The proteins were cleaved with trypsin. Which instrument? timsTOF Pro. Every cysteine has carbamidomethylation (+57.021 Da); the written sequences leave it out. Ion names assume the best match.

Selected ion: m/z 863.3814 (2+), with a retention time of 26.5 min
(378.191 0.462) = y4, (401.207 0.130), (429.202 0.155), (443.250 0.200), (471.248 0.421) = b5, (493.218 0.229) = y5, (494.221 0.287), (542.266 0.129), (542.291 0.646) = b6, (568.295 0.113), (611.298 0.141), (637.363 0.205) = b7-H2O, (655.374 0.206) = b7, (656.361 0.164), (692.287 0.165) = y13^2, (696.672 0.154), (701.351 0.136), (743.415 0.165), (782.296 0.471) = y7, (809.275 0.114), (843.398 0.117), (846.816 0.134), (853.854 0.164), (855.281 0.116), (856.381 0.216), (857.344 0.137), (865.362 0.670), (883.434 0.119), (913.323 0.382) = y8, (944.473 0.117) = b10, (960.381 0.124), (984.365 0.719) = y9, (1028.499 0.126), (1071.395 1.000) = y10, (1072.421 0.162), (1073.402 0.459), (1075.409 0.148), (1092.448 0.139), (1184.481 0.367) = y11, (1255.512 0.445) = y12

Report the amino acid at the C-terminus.
Lysine (K)

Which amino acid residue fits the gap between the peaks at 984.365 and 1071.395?
The interval measures 87.030 and matches serine (S), residue mass 87.032.

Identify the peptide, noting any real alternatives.
* IAASQAISAMCEN(deam)SGSK	98%

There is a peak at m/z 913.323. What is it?
m/z 913.323 corresponds to y8, i.e. the last 8 residues (MCENSGSK), charge 1+.